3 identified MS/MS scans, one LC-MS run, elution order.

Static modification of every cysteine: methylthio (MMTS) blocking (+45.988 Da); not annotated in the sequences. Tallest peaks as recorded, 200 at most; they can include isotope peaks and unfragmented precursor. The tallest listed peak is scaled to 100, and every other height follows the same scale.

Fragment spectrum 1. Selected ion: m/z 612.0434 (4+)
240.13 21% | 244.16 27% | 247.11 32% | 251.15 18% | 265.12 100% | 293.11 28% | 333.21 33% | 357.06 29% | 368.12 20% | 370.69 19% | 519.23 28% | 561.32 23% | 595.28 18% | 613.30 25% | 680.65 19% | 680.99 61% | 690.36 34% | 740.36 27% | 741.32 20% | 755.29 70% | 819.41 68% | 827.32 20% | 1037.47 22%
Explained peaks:
- internal LH, 251.15
- a2+, 265.12
- b2+, 293.11
- y3+, 333.21
- internal HDD, 368.12
- y5+, 561.32
- y18+++, 680.65
- y6+, 690.36
- b13-NH3++, 741.32
- b6-H2O+, 755.29
- y7+, 819.41
Best candidate: EYLHDDSRPVNDGKEELDSVK (very likely, 90%)

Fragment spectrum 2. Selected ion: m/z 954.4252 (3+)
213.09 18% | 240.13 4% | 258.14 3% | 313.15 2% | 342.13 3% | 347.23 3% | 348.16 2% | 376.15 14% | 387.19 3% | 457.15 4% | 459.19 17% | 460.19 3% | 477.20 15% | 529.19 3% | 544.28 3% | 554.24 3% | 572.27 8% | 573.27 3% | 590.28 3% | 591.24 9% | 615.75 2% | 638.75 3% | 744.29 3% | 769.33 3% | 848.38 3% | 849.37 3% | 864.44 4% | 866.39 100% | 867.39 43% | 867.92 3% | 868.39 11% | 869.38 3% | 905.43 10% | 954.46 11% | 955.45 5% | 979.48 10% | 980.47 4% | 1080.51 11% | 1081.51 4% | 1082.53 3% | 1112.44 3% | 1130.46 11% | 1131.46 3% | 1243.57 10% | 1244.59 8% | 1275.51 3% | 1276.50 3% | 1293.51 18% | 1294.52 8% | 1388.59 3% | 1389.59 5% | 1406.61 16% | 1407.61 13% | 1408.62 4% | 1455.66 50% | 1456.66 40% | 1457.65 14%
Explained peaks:
- internal PD, 213.09
- b2-H2O+, 240.13
- b2+, 258.14
- internal PNT, 313.15
- internal EPD, 342.13
- b6-H2O++, 348.16
- internal PDY, 376.15
- b3+, 387.19
- internal PDYT, 477.20
- internal PDNSD, 529.19
- y4+, 554.24
- internal PDYTI, 590.28
- internal PNTYD, 591.24
- b11-NH3++, 638.75
- y6+, 769.33
- y7-H2O+, 848.38
- y7-NH3+, 849.37
- y7+, 866.39
- y7+ isotope, 867.39
- y7+ 2nd isotope, 868.39
- y8+, 979.48
- y9+, 1080.51
- y9+ isotope, 1081.51
- b10-H2O+, 1112.44
- b10+, 1130.46
- b10+ isotope, 1131.46
- y10+, 1243.57
- y10+ isotope, 1244.59
- b11-H2O+, 1275.51
- b11-NH3+, 1276.50
- b11+, 1293.51
- b11+ isotope, 1294.52
- b12-H2O+, 1388.59
- b12-NH3+, 1389.59
- b12+, 1406.61
- b12+ isotope, 1407.61
- b12+ 2nd isotope, 1408.62
- y12+, 1455.66
- y12+ isotope, 1456.66
- y12+ 2nd isotope, 1457.65
Best candidate: EKEPDNSDTNYIPDYTIPNTYDEK (very likely, 90%)

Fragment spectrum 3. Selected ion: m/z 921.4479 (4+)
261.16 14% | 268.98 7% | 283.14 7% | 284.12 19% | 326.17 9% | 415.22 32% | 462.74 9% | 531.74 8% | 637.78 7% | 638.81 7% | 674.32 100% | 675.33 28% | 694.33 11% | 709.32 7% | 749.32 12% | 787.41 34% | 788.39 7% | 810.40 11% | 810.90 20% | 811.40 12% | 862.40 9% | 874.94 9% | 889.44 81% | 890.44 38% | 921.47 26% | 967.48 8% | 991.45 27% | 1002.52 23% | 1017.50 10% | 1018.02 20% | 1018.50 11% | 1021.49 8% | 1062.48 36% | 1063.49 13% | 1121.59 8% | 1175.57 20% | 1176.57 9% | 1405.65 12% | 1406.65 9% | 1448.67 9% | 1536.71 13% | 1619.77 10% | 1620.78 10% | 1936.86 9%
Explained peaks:
- y2+, 261.16
- internal PNA, 283.14
- internal EALT, 415.22
- y8++, 462.74
- b9++, 531.74
- b11++, 638.81
- y6+, 674.32
- y6+ isotope, 675.33
- b12-H2O++, 694.33
- b6+, 749.32
- y7+, 787.41
- y17++, 810.40
- y17++ isotope, 810.90
- y17++ 2nd isotope, 811.40
- b7+, 862.40
- b8+, 991.45
- y21++, 1017.50
- b9+, 1062.48
- b9+ isotope, 1063.49
- b10+, 1175.57
- b10+ isotope, 1176.57
- b12+, 1405.65
- b12+ isotope, 1406.65
- b28++, 1448.67
- b13+, 1536.71
- y17+, 1619.77
- y17+ isotope, 1620.78
Best candidate: GDREYQLEALTEMLTGQKPTGPGGAASHLPNAMNK (very likely, 90%)

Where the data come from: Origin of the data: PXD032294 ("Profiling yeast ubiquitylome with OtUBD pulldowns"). The sample was obtained from Saccharomyces cerevisiae. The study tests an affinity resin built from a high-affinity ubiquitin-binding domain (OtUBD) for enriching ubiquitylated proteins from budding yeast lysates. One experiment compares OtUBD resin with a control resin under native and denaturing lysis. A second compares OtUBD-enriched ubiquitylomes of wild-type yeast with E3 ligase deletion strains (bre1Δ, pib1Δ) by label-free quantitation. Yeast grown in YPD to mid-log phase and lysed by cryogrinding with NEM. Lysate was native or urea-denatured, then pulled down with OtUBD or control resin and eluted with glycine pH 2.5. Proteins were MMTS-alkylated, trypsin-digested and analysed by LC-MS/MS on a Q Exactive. The sample: material: whole cell lysate, affinity pulldown eluate; medium: YPD; time: mid-exponential phase. Enzyme: trypsin. Instrument used: Q Exactive.